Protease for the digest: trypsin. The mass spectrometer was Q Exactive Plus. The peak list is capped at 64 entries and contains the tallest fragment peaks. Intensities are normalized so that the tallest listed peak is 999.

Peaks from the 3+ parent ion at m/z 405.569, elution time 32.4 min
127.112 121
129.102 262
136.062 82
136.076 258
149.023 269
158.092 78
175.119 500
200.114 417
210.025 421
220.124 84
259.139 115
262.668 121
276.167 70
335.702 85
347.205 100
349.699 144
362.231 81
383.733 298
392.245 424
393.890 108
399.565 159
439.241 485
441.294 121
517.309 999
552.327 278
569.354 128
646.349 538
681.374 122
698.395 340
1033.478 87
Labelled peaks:
175.12	y1
276.17	y2
347.21	y3
517.31	y5
646.35	y6
200.11	b1
441.29	b3
569.35	b4
698.40	b5
349.70	b5^2
158.09	y1-17
259.14	y2-17
552.33	b4-17
681.37	b5-17
399.57	prec-18^3
Best candidate: [Carbamyl]-RKLQELGATR (confidence 0.75); alternatively RK[Carbamyl]LQELGATR (confidence 0.10)
The doubt is over which residue is modified.